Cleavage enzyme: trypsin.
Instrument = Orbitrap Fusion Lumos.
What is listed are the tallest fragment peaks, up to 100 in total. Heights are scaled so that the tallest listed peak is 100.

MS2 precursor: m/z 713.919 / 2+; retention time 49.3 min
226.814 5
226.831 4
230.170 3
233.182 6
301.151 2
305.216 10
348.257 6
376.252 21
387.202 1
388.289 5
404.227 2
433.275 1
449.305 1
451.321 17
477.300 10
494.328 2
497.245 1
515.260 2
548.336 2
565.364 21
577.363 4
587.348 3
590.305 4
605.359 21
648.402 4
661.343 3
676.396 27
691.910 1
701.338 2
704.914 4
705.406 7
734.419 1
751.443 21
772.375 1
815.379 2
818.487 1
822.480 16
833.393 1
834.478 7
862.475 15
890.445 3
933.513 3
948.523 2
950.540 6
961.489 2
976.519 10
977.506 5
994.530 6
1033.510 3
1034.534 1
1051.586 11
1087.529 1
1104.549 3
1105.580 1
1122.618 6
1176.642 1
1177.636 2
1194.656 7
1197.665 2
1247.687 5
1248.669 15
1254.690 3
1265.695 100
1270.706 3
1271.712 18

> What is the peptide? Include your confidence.
1) [TMTpro]-ATQAWNK[TMTpro] - very strong, 99%

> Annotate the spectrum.
- int(TQA), 301.151
- whole tag, 305.216
- a1, 348.257
- b1, 376.252
- a2, 449.305
- y1, 451.321
- b2, 477.300
- y2-NH3, 548.336
- y2, 565.364
- a3, 577.363
- b3-H2O, 587.348
- b3, 605.359
- a4, 648.402
- b4, 676.396
- p-H2O²⁺, 704.914
- p-NH3²⁺, 705.406
- y3-NH3, 734.419
- y3, 751.443
- y4, 822.480
- a5, 834.478
- b5, 862.475
- y5-NH3, 933.513
- a6, 948.523
- y5, 950.540
- b6, 976.519
- y6, 1051.586

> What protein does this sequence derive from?
Serine protease, subtilase family (Bd2269, Q6MKV8), residues 144 to 150.

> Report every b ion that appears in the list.
b1, b2, b3, b4, b5 and b6.

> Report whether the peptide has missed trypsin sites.
No missed cleavages.

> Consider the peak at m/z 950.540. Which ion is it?
The peak at m/z 950.540 is y5: the last 5 residues (QAWNK), charge 1+.